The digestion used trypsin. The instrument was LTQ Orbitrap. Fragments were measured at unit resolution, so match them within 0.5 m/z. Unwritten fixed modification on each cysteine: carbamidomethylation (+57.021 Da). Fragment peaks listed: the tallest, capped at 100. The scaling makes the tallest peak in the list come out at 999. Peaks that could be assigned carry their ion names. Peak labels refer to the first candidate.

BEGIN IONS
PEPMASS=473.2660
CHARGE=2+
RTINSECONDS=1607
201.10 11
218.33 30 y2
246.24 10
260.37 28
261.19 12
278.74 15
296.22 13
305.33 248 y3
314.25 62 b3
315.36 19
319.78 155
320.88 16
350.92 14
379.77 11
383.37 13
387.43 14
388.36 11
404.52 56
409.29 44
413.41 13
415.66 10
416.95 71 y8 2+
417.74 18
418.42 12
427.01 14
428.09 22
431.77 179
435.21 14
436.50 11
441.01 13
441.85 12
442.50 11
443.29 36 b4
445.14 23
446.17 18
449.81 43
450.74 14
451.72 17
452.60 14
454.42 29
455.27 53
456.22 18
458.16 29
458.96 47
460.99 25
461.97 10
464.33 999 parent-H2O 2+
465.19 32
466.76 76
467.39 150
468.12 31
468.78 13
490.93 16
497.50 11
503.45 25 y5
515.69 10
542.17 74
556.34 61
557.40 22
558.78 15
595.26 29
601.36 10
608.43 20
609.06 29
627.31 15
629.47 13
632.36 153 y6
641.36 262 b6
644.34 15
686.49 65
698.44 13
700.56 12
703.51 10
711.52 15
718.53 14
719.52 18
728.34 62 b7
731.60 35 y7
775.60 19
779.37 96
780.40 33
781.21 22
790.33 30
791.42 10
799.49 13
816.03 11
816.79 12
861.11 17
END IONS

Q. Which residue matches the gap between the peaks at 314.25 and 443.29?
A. Spacing 129.04 -> glutamate (E), residue mass 129.04.

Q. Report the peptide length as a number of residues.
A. 9 residues long.

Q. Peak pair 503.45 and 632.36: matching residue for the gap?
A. The spacing comes out at 128.91. That corresponds to glutamate (E), residue mass 129.04.

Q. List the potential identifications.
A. (ac)-ATVEVVSAK
Probability correct: 0.99
Not ruled out: none

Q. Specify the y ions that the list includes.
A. y2, y3, y5, y6, y7 and y8.

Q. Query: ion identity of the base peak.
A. The ion parent-H2O 2+ accounts for m/z 464.33: the whole peptide after loss of water.

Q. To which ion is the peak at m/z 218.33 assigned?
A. Peak m/z 218.33 -> y2: the last 2 residues (AK), charge 1+.